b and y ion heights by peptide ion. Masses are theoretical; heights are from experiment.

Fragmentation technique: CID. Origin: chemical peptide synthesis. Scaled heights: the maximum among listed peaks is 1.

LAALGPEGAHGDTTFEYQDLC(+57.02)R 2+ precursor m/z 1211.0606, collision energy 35
1995.850 / 0.08 "y17"
1973.888 / 0.14 "b19"
1898.797 / 0.02 "y16"
1858.861 / 0.03 "b18"
1769.755 / 0.24 "y15"
1730.802 / 0.09 "b17"
1712.733 / 0.10 "y14"
1641.696 / 0.64 "y13"
1567.739 / 0.22 "b16"
1504.637 / 0.80 "y12"
1447.616 / 0.15 "y11"
1438.696 / 0.11 "b15"
1332.589 / 0.52 "y10"
1291.628 / 0.12 "b14"
1231.541 / 0.14 "y9"
1190.580 / 0.09 "b13"
1154.519 / 0.12 "y21++"
1130.494 / 0.22 "y8"
1124.005 / 0.04 "b21++"
1119.000 / 0.71 "y20++"
1089.532 / 0.33 "b12"
1083.481 / 0.58 "y19++"
1026.939 / 1.00 "y18++"
998.429 / 0.52 "y17++"
987.447 / 0.03 "b19++"
983.425 / 0.22 "y7"
974.505 / 0.08 "b11"
949.902 / 0.06 "y16++"
929.934 / 0.03 "b18++"
917.484 / 0.33 "b10"
885.381 / 0.11 "y15++"
856.870 / 0.04 "y14++"
854.383 / 0.37 "y6"
821.352 / 0.15 "y13++"
784.373 / 0.02 "b16++"
780.425 / 0.06 "b9"
752.822 / 0.02 "y12++"
719.852 / 0.02 "b15++"
709.388 / 0.05 "b8"
691.319 / 0.10 "y5"
652.366 / 0.03 "b7"
595.794 / 0.03 "b13++"
563.261 / 0.07 "y4"
545.270 / 0.02 "b12++"
448.234 / 0.18 "y3"

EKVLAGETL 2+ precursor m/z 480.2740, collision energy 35
828.446 / 0.45 "b8"
727.398 / 0.31 "b7"
702.403 / 0.66 "y7"
603.335 / 0.41 "y6"
598.356 / 0.07 "b6"
541.334 / 0.41 "b5"
490.251 / 0.97 "y5"
470.297 / 0.41 "b4"
419.214 / 0.66 "y4"
415.753 / 0.17 "y8++"
414.727 / 0.69 "b8++"
362.192 / 0.24 "y3"
357.213 / 0.17 "b3"
258.145 / 0.14 "b2"
233.150 / 1.00 "y2"

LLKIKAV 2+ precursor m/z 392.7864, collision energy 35
671.481 / 0.12 "y6"
667.487 / 0.08 "b6"
596.449 / 0.08 "b5"
558.397 / 1.00 "y5"
468.354 / 0.10 "b4"
430.302 / 0.23 "y4"
355.270 / 0.07 "b3"
336.244 / 0.15 "y6++"
334.247 / 0.12 "b6++"
317.218 / 0.07 "y3"
298.728 / 0.01 "b5++"
279.702 / 0.22 "y5++"
227.175 / 0.22 "b2"
189.123 / 0.08 "y2"
118.086 / 0.03 "y1"

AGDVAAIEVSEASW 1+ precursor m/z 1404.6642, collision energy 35
1333.627 / 0.02 "y13"
1200.574 / 1.00 "b13"
1161.579 / 0.01 "y11"
1113.542 / 0.83 "b12"
1062.510 / 0.04 "y10"
1042.505 / 0.20 "b11"
991.473 / 0.02 "y9"
920.436 / 0.03 "y8"
913.463 / 0.17 "b10"
826.430 / 0.43 "b9"
807.352 / 0.08 "y7"
727.362 / 0.18 "b8"
678.309 / 0.02 "y6"
598.320 / 0.07 "b7"
485.235 / 0.03 "b6"

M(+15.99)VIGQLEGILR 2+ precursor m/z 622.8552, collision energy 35
1097.668 / 0.02 "y10"
1070.591 / 0.08 "b10"
998.599 / 0.74 "y9"
957.507 / 0.16 "b9"
885.515 / 1.00 "y8"
844.423 / 0.02 "b8"
828.494 / 0.10 "y7"
787.402 / 0.12 "b7"
700.435 / 0.23 "y6"
658.359 / 0.10 "b6"
587.351 / 0.23 "y5"
545.275 / 0.09 "b5"
499.803 / 0.10 "y9++"
458.309 / 0.23 "y4"
417.217 / 0.03 "b4"
401.287 / 0.04 "y3"
360.195 / 0.43 "b3"
288.203 / 0.17 "y2"
247.111 / 0.20 "b2"

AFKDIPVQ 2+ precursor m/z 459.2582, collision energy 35
771.440 / 0.63 "b7"
699.404 / 0.23 "y6"
672.372 / 0.05 "b6"
575.319 / 0.98 "b5"
571.309 / 0.03 "y5"
423.740 / 0.33 "y7++"
386.224 / 0.05 "b7++"
347.208 / 0.03 "b3"
343.198 / 1.00 "y3"
336.689 / 0.05 "b6++"
288.163 / 0.05 "b5++"
246.145 / 0.05 "y2"
219.113 / 0.07 "b2"
147.076 / 0.20 "y1"

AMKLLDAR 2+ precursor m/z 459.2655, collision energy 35
743.412 / 0.02 "b7"
715.446 / 0.15 "y6"
672.375 / 0.86 "b6"
587.351 / 0.42 "y5"
557.348 / 0.07 "b5"
474.267 / 0.24 "y4"
444.264 / 0.24 "b4"
423.747 / 0.09 "y7++"
372.210 / 0.01 "b7++"
361.183 / 0.08 "y3"
358.227 / 0.31 "y6++"
336.691 / 0.01 "b6++"
331.180 / 0.06 "b3"
246.156 / 1.00 "y2"
203.085 / 0.02 "b2"
175.119 / 0.09 "y1"